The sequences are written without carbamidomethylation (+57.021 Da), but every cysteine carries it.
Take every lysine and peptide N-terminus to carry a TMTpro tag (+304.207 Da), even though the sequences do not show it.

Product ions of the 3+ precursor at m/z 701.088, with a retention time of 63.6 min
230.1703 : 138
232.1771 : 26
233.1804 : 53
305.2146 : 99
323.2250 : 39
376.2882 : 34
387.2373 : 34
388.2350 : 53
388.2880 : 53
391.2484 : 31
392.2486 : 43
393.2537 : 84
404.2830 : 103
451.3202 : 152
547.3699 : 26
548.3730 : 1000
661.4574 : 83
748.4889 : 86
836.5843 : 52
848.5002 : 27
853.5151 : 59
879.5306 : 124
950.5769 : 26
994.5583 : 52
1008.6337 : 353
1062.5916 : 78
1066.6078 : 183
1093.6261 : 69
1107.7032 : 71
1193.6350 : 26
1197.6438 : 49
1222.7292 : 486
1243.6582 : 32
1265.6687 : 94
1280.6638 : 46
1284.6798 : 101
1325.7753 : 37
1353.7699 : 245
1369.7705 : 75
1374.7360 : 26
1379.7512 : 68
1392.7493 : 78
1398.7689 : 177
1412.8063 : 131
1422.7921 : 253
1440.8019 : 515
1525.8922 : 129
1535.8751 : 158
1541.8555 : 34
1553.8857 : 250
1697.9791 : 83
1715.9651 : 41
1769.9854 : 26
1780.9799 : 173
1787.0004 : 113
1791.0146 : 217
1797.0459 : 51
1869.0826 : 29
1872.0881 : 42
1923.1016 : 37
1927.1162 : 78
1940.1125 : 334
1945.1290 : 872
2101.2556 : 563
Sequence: VKGDVDMSLPK - confident
Modifications: only the fixed ones | Elemental formula: C75[13C]21H164N16[15N]6O26S | Calculated monoisotopic mass: 2100.2434 Da | Backbone bonds with an ion: 9 of 10 | Observed mass: 2100.242 Da
Matched peaks: 451.3202 is y1 | 548.3730 is y2 | 661.4574 is y3 | 748.4889 is y4 | 879.5306 is y5 | 994.5583 is y6 | 1093.6261 is y7 | 1265.6687 is y9 | 1697.9791 is y10 | 404.2830 is b1 | 836.5843 is b2 | 1008.6337 is b4 | 1107.7032 is b5 | 1222.7292 is b6 | 1353.7699 is b7 | 1440.8019 is b8 | 1553.8857 is b9 | 1422.7921 is b8-H2O | 1535.8751 is b9-H2O | 376.2882 is a1 | 1325.7753 is a7 | 1412.8063 is a8 | 1525.8922 is a9 | 2101.2556 is precursor | 305.2146 is whole tag

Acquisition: In terms of species, the sample is from Rattus norvegicus. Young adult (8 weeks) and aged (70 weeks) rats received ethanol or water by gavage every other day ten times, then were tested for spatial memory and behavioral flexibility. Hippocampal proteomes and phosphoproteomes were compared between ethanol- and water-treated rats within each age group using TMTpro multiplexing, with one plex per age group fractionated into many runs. Sample conditions: material: hippocampus; time: young adult (8 weeks old at start); tmt mix: ethanol gavage and water gavage rats; fraction: 10. The digesting enzyme was trypsin. MS instrument: Q Exactive HF.